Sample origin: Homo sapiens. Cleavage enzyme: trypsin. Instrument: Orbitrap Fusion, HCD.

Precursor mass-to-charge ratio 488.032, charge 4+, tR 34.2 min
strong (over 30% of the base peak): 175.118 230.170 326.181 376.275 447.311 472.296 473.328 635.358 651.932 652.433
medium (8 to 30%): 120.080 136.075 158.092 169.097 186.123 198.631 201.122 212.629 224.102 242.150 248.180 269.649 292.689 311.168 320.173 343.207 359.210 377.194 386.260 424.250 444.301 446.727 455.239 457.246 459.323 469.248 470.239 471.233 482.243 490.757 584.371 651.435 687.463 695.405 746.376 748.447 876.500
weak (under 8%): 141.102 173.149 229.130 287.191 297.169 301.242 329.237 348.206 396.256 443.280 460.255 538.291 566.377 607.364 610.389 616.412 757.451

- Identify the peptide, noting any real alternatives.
  (tmt)-GHNTNVGAIVFHPK(tmt)
Assignment confidence: firm, 99%

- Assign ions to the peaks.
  {"120.080": "imm F", "212.629": "b_2++", "230.170": "cleaved tag", "242.150": "int. GAI", "269.649": "b_3++", "287.191": "b_1", "311.168": "b_4-H2O++", "320.173": "b_4++", "376.275": "y_1", "377.194": "b_5++", "396.256": "a_2", "424.250": "b_2", "446.727": "b_7-NH3++", "455.239": "b_7++", "473.328": "y_2", "482.243": "b_8-NH3++", "490.757": "b_8++", "538.291": "b_3", "610.389": "y_3", "757.451": "y_4"}

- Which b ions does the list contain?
  b1, b2, b3, b4, b5, b7 and b8.

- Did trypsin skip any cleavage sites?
  Zero missed sites.

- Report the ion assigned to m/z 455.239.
  Identity of m/z 455.239: b_7++ - the first 7 residues (GHNTNVG), charge 2+.